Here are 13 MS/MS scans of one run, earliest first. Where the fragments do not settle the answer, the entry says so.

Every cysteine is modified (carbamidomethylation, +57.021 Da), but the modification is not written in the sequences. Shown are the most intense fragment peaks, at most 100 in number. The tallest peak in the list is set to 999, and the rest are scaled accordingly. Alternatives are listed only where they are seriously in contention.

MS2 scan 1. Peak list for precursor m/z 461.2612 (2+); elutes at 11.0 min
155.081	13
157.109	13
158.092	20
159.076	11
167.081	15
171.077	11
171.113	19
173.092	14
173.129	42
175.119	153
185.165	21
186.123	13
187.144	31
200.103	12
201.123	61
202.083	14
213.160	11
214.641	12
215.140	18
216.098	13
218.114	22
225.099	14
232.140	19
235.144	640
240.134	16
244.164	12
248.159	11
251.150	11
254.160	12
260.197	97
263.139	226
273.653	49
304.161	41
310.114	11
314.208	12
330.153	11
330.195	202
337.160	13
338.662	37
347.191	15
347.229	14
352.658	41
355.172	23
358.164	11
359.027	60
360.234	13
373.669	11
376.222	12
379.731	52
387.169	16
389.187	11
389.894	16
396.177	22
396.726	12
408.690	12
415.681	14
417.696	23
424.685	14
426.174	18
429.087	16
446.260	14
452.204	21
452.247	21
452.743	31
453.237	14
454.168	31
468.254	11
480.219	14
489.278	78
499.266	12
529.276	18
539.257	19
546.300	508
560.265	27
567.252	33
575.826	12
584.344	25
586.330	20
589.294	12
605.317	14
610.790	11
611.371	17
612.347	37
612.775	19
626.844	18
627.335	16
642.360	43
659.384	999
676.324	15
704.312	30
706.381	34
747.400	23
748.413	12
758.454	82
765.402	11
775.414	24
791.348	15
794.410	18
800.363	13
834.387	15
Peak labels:
y1 +R	175.12
y2 +E	304.16
y4 +GK	489.28
y5 +G	546.30
y5^2+	273.65
y6 +L	659.38
y6^2+	330.20
y7 +V	758.45
y7^2+	379.73
b2 +YV	263.14
b3 +L	376.22
b7	747.40
y1-H2O	157.11
y1-NH3	158.09
y5-NH3	529.28
y6-NH3	642.36
a2	235.14
parent-NH3^2+	452.74
int LG	171.11
int VL-CO	185.17
int GK	186.12
int VL	213.16
Suggested sequence: YVLGGKER
Estimated confidence: highly likely
Elemental formula: C41H68N12O12
Explained intensity: 68%
Bond coverage: 6 of 7

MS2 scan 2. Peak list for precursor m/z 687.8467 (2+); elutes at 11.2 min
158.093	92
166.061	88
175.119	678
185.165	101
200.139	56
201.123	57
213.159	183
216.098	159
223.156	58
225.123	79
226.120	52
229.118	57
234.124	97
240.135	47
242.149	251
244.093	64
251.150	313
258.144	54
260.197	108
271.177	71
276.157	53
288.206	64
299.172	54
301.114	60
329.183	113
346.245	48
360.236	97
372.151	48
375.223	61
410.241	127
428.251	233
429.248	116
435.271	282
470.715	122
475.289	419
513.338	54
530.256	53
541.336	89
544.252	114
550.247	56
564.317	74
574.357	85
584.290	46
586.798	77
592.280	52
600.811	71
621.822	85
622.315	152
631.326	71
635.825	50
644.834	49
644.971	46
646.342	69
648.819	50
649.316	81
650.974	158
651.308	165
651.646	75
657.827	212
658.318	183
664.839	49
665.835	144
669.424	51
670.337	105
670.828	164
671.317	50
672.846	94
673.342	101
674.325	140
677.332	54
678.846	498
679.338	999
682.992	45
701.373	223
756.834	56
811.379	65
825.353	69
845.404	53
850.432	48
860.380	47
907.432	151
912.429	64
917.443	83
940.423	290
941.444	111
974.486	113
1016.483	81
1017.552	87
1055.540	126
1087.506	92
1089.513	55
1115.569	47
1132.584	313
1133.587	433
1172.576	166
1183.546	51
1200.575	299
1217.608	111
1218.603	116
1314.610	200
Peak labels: no ion series assigned
Suggested sequence: no confident match

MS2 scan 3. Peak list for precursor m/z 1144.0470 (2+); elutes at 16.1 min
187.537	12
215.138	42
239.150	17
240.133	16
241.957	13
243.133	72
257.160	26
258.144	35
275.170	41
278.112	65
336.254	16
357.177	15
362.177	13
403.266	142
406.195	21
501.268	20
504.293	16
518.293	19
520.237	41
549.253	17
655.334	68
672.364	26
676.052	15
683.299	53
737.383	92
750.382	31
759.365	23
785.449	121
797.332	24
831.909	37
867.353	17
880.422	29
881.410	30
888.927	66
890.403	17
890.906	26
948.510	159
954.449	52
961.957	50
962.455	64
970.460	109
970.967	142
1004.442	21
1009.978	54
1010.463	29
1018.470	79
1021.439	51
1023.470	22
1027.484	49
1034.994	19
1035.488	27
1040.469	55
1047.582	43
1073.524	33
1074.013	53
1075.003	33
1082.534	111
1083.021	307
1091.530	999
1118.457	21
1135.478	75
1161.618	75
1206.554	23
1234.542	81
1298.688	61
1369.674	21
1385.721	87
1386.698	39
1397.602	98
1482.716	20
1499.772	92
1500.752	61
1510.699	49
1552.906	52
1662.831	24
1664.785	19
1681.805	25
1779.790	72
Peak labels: no ion series assigned
Suggested sequence: unknown

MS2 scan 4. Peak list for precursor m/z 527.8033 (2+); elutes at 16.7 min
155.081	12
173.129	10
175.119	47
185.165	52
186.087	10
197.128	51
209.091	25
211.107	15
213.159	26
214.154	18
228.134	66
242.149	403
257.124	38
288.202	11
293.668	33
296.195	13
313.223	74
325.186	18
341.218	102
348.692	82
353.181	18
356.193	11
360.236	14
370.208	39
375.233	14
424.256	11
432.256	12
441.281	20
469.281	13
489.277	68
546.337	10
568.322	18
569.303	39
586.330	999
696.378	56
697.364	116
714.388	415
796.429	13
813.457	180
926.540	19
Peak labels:
y1 +R	175.12
y4 +SLN	489.28
y5 +P	586.33
y5^2+	293.67
y7 +QV	813.46
b2 +LQ	242.15
b3 +Q	370.21
b4 +V	469.28
y5-H2O	568.32
y5-NH3	569.30
y7-NH3	796.43
b3-NH3	353.18
a2	214.15
a4	441.28
int VP	197.13
int QV	228.13
int QQ	257.12
int QVP	325.19
int QQV	356.19
Suggested sequence: LQQVPSLNR
Estimated confidence: more likely than not

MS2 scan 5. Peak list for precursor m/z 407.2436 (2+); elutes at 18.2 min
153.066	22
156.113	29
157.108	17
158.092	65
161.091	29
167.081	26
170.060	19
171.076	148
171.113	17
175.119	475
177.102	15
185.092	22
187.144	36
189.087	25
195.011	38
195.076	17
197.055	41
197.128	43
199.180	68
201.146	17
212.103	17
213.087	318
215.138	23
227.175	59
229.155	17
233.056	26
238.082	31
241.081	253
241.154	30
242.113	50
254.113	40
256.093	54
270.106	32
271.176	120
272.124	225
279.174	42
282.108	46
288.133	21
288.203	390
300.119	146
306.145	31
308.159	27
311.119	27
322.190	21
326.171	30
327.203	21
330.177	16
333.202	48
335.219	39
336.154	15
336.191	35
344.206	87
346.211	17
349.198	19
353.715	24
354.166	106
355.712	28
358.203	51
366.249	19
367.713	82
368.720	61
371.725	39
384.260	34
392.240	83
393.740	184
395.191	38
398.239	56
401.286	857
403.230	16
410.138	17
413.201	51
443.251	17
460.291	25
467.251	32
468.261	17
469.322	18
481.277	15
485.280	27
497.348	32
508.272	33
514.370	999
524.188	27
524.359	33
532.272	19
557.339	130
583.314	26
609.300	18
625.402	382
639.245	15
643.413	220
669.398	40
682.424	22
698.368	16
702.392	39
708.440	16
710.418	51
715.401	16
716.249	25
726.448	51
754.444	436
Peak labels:
y1 +R	175.12
y2 +I	288.20
y3 +L	401.29
y4 +I	514.37
y6 +DP	726.45
b3 +SDP	300.12
b4 +I	413.20
y1-H2O	157.11
y1-NH3	158.09
y2-NH3	271.18
y3-NH3	384.26
y4-NH3	497.35
y6-H2O	708.44
b3-H2O	282.11
b4-H2O	395.19
b5-H2O	508.27
a3	272.12
parent-H2O^2+	398.24
int DP-CO	185.09
int IL-CO	199.18
int DP	213.09
int IL	227.18
int DPI	326.17
Suggested sequence: SDPILIR
Estimated confidence: about even
Competing matches: SDPLLLR (about even)
These differ only by I and L, which have the same mass.

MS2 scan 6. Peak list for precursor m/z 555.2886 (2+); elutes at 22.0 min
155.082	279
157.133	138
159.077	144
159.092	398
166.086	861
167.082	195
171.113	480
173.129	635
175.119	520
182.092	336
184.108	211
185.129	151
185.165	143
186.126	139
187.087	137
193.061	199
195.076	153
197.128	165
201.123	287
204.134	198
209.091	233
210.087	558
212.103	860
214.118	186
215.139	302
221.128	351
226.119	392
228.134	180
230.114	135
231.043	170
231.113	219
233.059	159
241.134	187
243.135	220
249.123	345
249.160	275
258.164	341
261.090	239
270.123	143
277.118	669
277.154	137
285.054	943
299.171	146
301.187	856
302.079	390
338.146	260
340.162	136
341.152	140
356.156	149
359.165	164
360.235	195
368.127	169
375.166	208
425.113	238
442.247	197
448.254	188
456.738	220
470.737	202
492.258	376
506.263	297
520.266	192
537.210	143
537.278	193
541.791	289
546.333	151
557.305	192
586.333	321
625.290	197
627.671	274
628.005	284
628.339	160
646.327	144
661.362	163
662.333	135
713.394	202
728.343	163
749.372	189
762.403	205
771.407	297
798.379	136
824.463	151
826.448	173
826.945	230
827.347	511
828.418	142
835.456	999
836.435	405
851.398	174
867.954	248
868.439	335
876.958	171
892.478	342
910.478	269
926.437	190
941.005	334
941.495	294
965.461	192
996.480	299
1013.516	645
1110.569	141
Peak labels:
y2 +GK	204.13
y3 +P	301.19
y4 +F	448.25
y9	996.48
b2 +LG	171.11
y7-NH3	851.40
Suggested sequence: LGAEQYFPGK
Estimated confidence: about even

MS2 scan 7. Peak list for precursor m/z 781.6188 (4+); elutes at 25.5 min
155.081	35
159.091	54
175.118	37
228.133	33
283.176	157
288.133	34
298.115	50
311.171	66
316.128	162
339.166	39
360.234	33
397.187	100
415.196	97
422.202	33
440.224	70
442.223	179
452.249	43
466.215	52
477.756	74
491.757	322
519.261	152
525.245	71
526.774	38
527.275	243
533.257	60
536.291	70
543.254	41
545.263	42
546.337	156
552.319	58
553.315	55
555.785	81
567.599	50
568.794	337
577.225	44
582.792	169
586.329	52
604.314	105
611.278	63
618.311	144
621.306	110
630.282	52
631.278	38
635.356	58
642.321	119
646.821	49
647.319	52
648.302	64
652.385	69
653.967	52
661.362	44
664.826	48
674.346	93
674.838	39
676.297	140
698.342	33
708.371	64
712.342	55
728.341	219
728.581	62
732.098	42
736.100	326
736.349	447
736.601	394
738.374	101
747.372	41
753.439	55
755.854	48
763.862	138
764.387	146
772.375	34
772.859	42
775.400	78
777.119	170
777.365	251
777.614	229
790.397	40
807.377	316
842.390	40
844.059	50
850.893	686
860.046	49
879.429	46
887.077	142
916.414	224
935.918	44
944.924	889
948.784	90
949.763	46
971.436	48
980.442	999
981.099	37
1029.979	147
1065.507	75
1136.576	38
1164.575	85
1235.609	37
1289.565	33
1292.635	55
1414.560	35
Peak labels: no ion series assigned
Suggested sequence: unassigned

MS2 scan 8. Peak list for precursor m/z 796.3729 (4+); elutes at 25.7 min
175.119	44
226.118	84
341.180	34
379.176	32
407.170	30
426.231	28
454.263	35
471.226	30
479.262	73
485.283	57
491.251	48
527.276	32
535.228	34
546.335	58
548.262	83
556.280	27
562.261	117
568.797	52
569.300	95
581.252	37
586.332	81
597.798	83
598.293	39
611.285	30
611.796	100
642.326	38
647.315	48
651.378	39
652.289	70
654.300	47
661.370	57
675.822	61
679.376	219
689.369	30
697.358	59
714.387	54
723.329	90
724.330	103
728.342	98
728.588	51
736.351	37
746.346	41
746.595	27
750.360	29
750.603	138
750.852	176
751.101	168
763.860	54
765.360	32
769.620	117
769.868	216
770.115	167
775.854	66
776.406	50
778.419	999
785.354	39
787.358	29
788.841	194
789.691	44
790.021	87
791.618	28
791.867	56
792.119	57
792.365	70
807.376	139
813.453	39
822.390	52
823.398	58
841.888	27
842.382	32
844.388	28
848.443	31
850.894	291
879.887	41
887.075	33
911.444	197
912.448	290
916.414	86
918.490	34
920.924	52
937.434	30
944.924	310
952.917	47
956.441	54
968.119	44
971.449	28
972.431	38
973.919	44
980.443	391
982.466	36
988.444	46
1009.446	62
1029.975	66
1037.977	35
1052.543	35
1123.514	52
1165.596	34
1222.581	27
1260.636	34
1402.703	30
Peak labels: no ion series assigned
Suggested sequence: none found

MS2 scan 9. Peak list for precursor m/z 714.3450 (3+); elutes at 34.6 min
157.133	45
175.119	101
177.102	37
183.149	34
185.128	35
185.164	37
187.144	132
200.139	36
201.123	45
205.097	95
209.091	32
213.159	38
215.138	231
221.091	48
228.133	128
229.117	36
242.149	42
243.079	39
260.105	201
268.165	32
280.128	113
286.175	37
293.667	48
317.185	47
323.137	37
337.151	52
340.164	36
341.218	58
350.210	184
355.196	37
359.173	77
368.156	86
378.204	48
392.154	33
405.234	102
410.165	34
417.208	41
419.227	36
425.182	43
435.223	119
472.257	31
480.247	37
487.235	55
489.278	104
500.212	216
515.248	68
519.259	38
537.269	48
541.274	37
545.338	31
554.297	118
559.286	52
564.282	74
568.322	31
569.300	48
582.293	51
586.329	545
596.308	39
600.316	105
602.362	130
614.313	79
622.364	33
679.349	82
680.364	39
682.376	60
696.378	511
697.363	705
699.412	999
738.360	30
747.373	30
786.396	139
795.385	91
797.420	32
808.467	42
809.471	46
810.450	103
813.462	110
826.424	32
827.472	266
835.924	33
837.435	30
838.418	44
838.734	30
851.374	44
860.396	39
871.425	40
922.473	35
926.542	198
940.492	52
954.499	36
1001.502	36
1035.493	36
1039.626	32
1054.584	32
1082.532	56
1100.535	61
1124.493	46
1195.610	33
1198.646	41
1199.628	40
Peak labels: no ion series assigned
Suggested sequence: unidentified

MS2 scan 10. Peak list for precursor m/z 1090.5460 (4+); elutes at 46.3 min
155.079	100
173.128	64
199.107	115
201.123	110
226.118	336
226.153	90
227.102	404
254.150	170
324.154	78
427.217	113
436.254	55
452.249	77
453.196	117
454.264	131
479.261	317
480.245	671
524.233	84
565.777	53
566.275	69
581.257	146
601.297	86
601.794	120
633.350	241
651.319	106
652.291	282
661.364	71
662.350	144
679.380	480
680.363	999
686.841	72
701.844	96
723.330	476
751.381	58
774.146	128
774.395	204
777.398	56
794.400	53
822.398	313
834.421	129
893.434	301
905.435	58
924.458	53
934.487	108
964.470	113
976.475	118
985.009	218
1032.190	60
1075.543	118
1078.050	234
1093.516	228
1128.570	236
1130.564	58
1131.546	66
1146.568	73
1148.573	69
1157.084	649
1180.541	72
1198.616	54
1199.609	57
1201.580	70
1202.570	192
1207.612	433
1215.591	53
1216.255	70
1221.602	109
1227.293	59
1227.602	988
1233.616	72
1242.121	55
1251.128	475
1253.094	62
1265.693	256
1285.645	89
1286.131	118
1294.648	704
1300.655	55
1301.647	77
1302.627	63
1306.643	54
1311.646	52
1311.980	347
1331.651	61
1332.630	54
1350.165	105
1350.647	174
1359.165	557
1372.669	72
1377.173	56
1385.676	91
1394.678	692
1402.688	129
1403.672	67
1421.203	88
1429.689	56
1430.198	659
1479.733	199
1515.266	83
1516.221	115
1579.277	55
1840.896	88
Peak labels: no ion series assigned
Suggested sequence: unknown

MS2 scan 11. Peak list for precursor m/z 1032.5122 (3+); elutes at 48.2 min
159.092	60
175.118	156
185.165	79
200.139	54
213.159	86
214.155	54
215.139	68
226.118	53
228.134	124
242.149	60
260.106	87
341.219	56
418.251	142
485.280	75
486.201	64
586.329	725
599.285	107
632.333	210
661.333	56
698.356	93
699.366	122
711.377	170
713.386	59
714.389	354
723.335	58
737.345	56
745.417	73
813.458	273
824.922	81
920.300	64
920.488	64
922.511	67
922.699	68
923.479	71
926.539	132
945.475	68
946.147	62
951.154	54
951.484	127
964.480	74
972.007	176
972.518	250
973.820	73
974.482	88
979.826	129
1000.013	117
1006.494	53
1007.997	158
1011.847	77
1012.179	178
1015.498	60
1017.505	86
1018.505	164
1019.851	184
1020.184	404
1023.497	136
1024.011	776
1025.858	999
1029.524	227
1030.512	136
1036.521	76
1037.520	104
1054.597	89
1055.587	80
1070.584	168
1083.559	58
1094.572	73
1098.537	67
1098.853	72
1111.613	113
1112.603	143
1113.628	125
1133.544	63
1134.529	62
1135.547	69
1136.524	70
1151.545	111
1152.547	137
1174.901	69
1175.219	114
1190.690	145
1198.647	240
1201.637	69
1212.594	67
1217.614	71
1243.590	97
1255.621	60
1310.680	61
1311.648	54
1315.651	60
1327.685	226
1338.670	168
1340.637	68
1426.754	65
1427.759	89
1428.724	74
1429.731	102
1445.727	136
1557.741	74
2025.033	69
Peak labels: no ion series assigned
Suggested sequence: no confident match

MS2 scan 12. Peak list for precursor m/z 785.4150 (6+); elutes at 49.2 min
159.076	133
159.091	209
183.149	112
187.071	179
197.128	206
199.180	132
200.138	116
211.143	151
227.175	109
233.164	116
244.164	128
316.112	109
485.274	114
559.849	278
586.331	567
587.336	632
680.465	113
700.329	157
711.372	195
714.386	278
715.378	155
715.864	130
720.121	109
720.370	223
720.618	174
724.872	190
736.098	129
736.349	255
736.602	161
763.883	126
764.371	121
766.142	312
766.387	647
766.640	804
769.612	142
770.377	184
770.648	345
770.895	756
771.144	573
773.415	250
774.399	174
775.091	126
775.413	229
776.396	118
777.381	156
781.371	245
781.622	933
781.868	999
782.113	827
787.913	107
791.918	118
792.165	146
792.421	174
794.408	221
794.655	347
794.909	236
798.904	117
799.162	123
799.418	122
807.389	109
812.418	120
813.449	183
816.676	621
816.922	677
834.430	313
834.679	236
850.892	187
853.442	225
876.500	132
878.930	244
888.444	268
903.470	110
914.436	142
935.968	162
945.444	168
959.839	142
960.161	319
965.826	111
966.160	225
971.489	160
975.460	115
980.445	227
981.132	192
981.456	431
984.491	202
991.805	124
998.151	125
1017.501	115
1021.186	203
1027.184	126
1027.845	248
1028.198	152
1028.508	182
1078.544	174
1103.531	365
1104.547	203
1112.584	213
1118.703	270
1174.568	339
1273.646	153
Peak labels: no ion series assigned
Suggested sequence: unassigned

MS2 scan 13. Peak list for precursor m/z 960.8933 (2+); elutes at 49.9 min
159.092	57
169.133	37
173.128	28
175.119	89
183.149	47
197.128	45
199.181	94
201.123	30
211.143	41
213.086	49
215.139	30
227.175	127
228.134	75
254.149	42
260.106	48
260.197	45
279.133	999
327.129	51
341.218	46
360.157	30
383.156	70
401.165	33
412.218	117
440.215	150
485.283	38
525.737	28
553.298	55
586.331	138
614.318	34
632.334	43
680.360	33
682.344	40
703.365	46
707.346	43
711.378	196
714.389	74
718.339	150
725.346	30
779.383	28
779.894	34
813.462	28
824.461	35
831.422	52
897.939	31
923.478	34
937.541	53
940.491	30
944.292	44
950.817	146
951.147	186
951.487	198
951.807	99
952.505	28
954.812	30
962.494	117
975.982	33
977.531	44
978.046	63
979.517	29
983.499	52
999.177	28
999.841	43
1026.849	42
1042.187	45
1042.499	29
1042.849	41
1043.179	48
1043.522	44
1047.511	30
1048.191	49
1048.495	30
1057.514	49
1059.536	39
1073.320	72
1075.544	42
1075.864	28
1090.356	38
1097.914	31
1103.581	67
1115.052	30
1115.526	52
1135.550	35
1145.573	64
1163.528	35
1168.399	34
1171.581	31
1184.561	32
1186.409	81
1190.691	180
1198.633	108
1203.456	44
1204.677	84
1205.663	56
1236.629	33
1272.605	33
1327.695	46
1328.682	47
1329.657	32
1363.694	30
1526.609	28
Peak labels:
y2 +PY	279.13
y7	718.34
y8 +L	831.42
b9	1090.36
b8-NH3	944.29
b10-NH3	1186.41
int GGL	228.13
int PDGG	327.13
int PDGGL	440.22
Imm-W	159.09
Suggested sequence: DDEGEDNWELPDGGLPY
Estimated confidence: about even

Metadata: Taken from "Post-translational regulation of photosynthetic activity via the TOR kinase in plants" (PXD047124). The sample was sourced from Nicotiana benthamiana. The study asks how TOR kinase regulates the chloroplast ppGpp synthase RSH3. Proteomic runs in Nicotiana benthamiana leaves test proximity labelling of proteins by TurboID-LST8 against a TurboID-YFP control (with or without co-expressed RSH3-GFP, 30 min or 2 h biotin). They also map phosphosites on immunoprecipitated RSH3 N-terminal region-GFP after TOR inhibition with AZD-8055 or a mock control. Conditions of this sample: material: leaf; treatment: vehicle (DMSO). Digestion of the proteins employed trypsin. MS instrument: Q Exactive | fragmentation: HCD.